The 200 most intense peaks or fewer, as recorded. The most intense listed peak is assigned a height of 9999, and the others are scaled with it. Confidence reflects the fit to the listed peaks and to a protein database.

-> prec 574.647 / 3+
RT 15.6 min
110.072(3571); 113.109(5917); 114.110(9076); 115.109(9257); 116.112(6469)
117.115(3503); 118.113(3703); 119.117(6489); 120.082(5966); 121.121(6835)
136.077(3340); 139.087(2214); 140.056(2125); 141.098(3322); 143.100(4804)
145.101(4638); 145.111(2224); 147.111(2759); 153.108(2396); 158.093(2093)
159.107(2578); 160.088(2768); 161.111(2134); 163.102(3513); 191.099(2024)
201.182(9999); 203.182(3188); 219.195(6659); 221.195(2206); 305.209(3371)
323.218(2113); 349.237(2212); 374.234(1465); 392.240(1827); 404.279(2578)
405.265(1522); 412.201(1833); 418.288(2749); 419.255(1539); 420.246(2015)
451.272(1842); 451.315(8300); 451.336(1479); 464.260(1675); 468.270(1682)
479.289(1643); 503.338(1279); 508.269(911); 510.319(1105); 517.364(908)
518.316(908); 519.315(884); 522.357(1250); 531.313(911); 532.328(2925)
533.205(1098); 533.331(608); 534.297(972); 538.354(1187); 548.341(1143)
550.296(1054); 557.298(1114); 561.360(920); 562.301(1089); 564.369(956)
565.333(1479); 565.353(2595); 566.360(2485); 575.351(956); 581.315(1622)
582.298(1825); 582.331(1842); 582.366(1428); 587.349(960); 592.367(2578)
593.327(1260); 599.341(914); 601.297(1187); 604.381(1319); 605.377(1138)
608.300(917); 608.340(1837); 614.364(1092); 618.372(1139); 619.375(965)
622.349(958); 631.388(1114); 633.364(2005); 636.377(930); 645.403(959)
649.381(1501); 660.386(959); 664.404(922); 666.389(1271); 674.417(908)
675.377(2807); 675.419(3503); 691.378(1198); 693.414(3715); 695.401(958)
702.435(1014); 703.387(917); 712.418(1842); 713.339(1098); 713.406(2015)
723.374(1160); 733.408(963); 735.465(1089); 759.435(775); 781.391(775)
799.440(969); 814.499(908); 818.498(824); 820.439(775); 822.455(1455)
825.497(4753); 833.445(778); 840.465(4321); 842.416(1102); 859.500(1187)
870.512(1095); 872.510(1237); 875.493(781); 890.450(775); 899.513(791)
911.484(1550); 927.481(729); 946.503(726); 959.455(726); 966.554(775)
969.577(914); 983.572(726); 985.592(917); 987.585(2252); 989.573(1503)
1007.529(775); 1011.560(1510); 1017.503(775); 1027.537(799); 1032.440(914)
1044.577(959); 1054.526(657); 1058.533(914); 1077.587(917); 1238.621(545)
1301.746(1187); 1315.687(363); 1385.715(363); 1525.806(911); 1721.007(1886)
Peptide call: [+304.2054]-SSLTFM[+15.9949]AVNK[+304.2054]
Estimated confidence: 90%
Calculated monoisotopic mass: 1720.9643 Da
Bond coverage: 9 of 9
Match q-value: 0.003
Taxon: Arachis hypogaea
Measured neutral mass: 1720.919 Da
Residues the ladder does not order: none
Labelled peaks: 451.315 (y1), 565.353 (y2), 735.465 (y4), 622.349 (y8++), 392.240 (b1), 592.367 (b3), 693.414 (b4), 840.465 (b5), 1058.533 (b7), 548.341 (y2-NH3), 818.498 (y5-CH4SO), 557.298 (y7-NH3++), 822.455 (b5-H2O), 451.272 (a2), 564.369 (a3), 305.209 (cleaved tag), 113.109 (reporter ion), 114.110 (reporter ion), 115.109 (reporter ion), 116.112 (reporter ion), 117.115 (reporter ion), 118.113 (reporter ion), 119.117 (reporter ion), 121.121 (reporter ion)

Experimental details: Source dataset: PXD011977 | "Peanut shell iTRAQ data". Species: Arachis hypogaea. Sample details: run type: fraction series; material: shell; extract: high-pH reversed-phase peptide fraction; itraq channels: mixed treatment conditions. Enzyme: trypsin. Recorded on TripleTOF 5600.